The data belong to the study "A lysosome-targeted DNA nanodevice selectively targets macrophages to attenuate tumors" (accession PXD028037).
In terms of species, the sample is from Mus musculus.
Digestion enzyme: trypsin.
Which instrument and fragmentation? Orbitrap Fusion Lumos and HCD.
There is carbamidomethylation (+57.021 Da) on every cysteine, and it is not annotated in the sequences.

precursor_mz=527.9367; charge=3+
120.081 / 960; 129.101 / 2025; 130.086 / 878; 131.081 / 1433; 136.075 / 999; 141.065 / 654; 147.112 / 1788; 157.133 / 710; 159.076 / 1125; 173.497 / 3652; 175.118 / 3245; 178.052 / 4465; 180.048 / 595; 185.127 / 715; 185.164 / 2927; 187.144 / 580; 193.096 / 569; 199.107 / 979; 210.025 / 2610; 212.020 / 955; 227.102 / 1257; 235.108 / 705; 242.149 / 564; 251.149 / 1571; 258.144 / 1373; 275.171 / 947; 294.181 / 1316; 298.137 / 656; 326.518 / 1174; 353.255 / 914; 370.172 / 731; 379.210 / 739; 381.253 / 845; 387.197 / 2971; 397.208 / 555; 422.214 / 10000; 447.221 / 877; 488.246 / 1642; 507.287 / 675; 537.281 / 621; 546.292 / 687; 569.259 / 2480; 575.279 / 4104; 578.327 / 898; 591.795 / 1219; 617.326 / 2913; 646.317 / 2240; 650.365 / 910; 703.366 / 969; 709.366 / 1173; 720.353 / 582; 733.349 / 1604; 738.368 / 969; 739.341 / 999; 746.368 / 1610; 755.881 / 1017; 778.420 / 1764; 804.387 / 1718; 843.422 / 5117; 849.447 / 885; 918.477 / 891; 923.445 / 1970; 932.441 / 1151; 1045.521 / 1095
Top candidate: ASQLHLQASASTPDR - near certain
Modifications: none | Chemical formula: C65H108N22O24 | Calculated mass: 1580.7907 Da | Share of listed intensity explained: 32% | Bond coverage: 12 of 14 | Residues the ladder does not order: Q3-L4, P13-D14
Peak annotations:
120.081 / 960 n/a; 129.101 / 2025 n/a; 130.086 / 878 n/a; 131.081 / 1433 a2; 136.075 / 999 n/a; 141.065 / 654 b2-H2O; 147.112 / 1788 n/a; 157.133 / 710 n/a; 159.076 / 1125 b2; 173.497 / 3652 n/a; 175.118 / 3245 y1; 178.052 / 4465 n/a; 180.048 / 595 n/a; 185.127 / 715 n/a; 185.164 / 2927 n/a; 187.144 / 580 n/a; 193.096 / 569 n/a; 199.107 / 979 n/a; 210.025 / 2610 n/a; 212.020 / 955 n/a; 227.102 / 1257 n/a; 235.108 / 705 n/a; 242.149 / 564 n/a; 251.149 / 1571 n/a; 258.144 / 1373 n/a; 275.171 / 947 n/a; 294.181 / 1316 n/a; 298.137 / 656 n/a; 326.518 / 1174 n/a; 353.255 / 914 n/a; 370.172 / 731 y3-NH3; 379.210 / 739 internal QLH; 381.253 / 845 n/a; 387.197 / 2971 y3; 397.208 / 555 n/a; 422.214 / 10000 n/a; 447.221 / 877 n/a; 488.246 / 1642 y4; 507.287 / 675 n/a; 537.281 / 621 b5; 546.292 / 687 n/a; 569.259 / 2480 n/a; 575.279 / 4104 y5; 578.327 / 898 n/a; 591.795 / 1219 y11 2+; 617.326 / 2913 n/a; 646.317 / 2240 y6; 650.365 / 910 b6; 703.366 / 969 y13-H2O 2+; 709.366 / 1173 n/a; 720.353 / 582 n/a; 733.349 / 1604 y7; 738.368 / 969 n/a; 739.341 / 999 n/a; 746.368 / 1610 n/a; 755.881 / 1017 y14 2+; 778.420 / 1764 b7; 804.387 / 1718 y8; 843.422 / 5117 n/a; 849.447 / 885 b8; 918.477 / 891 b9-H2O; 923.445 / 1970 n/a; 932.441 / 1151 y9; 1045.521 / 1095 y10
Looks chimeric with: LVPEAVGDQK [z=2] - 147.112 (y1); 275.171 (y2); 447.221 (y4); 617.326 (y6); 746.368 (y7); 843.422 (y8)